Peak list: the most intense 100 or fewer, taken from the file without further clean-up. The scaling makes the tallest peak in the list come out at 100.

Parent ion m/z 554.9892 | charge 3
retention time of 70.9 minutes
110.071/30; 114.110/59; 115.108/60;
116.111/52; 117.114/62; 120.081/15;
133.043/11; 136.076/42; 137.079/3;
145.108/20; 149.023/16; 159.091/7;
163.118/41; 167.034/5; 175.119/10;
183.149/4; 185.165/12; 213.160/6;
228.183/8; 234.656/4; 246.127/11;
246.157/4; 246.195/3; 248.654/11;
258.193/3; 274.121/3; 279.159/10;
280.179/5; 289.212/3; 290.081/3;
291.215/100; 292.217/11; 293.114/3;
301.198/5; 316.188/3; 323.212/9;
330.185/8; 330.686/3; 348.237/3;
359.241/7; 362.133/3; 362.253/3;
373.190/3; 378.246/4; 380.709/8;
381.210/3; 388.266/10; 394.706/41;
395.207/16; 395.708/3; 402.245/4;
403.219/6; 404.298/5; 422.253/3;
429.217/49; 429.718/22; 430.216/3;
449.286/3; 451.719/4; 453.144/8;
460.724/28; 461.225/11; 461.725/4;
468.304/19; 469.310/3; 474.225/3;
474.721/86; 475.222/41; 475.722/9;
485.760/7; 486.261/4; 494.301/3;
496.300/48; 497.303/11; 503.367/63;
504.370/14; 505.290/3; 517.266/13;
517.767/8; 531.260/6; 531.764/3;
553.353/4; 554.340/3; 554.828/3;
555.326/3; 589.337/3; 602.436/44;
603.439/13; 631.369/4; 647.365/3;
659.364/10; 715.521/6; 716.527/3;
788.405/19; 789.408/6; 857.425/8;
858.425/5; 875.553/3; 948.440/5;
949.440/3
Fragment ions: y1 (291.215), y3 (503.367), y4 (602.436), y5 (715.521), y6 (875.553), b1 (246.157), b2 (359.241), b3 (496.300), b3^2 (248.654), b4 (659.364), b4^2 (330.185), b5 (788.405), b5^2 (394.706), b6 (948.440), b6^2 (474.721), b7^2 (531.260), a3 (468.304), a4 (631.369), int. IV-28 (185.165), int. IV (213.160), int. C[+57.0215]I-28 (246.127), int. C[+57.0215]I (274.121), int. EC[+57.0215] (290.081), int. YE (293.114), int. C[+57.0215]IV (373.190), int. YEC[+57.0215] (453.144), H immonium (110.071), C(cam) immonium (133.043), Y immonium (136.076), cleaved tag (145.108), reporter ion (114.110), reporter ion (115.108), reporter ion (116.111), reporter ion (117.114), Y immonium iso1 (137.079), y1 iso1 (292.217), b4^2 iso1 (330.686), b5^2 iso1 (395.207), b5^2 iso2 (395.708), a3 iso1 (469.310), b6^2 iso1 (475.222), b6^2 iso2 (475.722), b3 iso1 (497.303), y3 iso1 (504.370), b7^2 iso1 (531.764), y4 iso1 (603.439), y5 iso1 (716.527), b5 iso1 (789.408), b6 iso1 (949.440)
Call: [+144.1021]-TLHYEC[+57.0215]IVLVK[+144.1021]
Confidence in the match: confident, 98%
Modified residues: an iTRAQ 4-plex tag on the N-terminus, carbamidomethylation on C6 and an iTRAQ 4-plex tag on K11; Mass error: +2.4 ppm; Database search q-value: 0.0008; Protein: ADP-sugar pyrophosphatase (NUDT5, Q9UKK9); Location: 71-81; Measured neutral mass: 1661.946 Da; Order not shown by the fragments: L9-V10

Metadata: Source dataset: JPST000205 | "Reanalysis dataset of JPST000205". The sample was taken from Homo sapiens. Quantitative proteomics comparing a metastatic clone of the colorectal cancer cell line HCT116 with its non-metastatic parent clone. Samples were iTRAQ 4-plex labelled (metastatic: 116/117. Conditions of this sample: strain: HCT116; material: cells; health: colorectal cancer; itraq mix: metastatic clone (116, 117) vs non-metastatic parent clone (114, 115). Proteins were cut into peptides with trypsin. Spectra were acquired on LTQ Orbitrap Velos.